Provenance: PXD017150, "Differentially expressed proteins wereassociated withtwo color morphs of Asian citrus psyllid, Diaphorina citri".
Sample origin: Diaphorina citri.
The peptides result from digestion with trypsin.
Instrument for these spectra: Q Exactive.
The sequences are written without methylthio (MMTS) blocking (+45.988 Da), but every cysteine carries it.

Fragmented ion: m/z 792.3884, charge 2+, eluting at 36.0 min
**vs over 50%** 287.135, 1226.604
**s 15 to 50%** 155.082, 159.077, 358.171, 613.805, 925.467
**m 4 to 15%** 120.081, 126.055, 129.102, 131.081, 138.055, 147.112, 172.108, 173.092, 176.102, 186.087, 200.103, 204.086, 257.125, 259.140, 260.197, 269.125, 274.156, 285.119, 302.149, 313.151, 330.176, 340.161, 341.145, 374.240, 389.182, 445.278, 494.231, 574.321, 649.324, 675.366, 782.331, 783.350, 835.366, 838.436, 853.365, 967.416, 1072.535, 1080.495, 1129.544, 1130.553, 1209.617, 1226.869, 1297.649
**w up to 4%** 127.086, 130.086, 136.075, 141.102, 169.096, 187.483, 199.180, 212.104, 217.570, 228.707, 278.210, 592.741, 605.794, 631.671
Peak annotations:
* 147.112 = y1 +K
* 260.197 = y2 +I
* 374.240 = y3 +N
* 445.278 = y4 +A
* 574.321 = y5 +E
* 675.366 = y6 +T
* 838.436 = y7 +Y
* 925.467 = y8 +S
* 1072.535 = y9 +F
* 1129.544 = y10 +G
* 1226.604 = y11 +P
* 613.805 = y11²⁺
* 1297.649 = y12 +A
* 649.324 = y12²⁺
* 159.077 = b2 +TG
* 287.135 = b3 +Q
* 358.171 = b4 +A
* 129.102 = y1-H2O
* 130.086 = y1-NH3
* 269.125 = b3-H2O
* 340.161 = b4-H2O
* 341.145 = b4-NH3
* 494.231 = b6-H2O
* 131.081 = a2
* 259.140 = a3
* 330.176 = a4
* 127.086 = int PG-CO
* 141.102 = int AP-CO
* 155.082 = int PG
* 169.096 = int AP
* 172.108 = int QA-CO
* 186.087 = int GQ
* 200.103 = int QA
* 257.125 = int GQA
* 302.149 = int PGF
* 389.182 = int PGFS
* 120.081 = Imm-F
* 136.075 = Imm-Y
* 1130.553 = y10 M+1
Best candidate: TGQAPGFSYTEANIK
Conf.: 99%
Mods: none
Molecular formula: C70H106N18O24
Monoisotopic mass: 1582.7627 Da
Share of listed intensity explained: 79%
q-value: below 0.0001
Protein: Cytochrome c (LOC103507048, A0A1S3CX88)
Organism: Diaphorina citri
Neutral mass: 1582.762 Da
Residues whose order the peaks leave open: T1-G2